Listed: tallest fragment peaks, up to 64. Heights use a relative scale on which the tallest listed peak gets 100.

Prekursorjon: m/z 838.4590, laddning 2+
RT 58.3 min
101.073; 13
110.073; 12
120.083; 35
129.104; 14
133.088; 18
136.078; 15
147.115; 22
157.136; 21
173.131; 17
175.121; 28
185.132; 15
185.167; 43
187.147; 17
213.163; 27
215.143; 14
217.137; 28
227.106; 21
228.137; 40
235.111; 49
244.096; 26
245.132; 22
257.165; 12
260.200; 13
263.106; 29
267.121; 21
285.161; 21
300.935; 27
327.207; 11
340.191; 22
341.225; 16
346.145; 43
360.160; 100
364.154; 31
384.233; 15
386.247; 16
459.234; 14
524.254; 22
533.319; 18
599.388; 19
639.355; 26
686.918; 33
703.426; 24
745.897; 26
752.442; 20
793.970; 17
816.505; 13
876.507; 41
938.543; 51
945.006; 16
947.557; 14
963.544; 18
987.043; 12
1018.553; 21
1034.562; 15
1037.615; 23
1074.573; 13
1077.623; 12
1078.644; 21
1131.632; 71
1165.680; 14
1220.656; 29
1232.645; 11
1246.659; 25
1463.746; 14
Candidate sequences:
1) VINESGEMIGIAAMIK: 0.90
Modified residues: none
Molecular formula: C72H126N18O23S2
Calculated monoisotopic mass: 1674.8685 Da
Intensity explained: 16%
Bonds covered: 9 of 15
Precursor neutral mass: 1674.903 Da
Peak labels: a2 at 185.167; y12 at 1220.656; b2 at 213.163; y7 at 703.426; y1 at 147.115; y5 at 533.319; y9 at 947.557; y1-18 at 129.104; y14 at 1463.746; y2 at 260.200; y8 at 816.505; b3 at 327.207

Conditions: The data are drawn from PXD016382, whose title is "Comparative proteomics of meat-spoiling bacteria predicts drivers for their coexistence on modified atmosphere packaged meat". Protease used: trypsin. Measured on Q Exactive HF-X (HCD).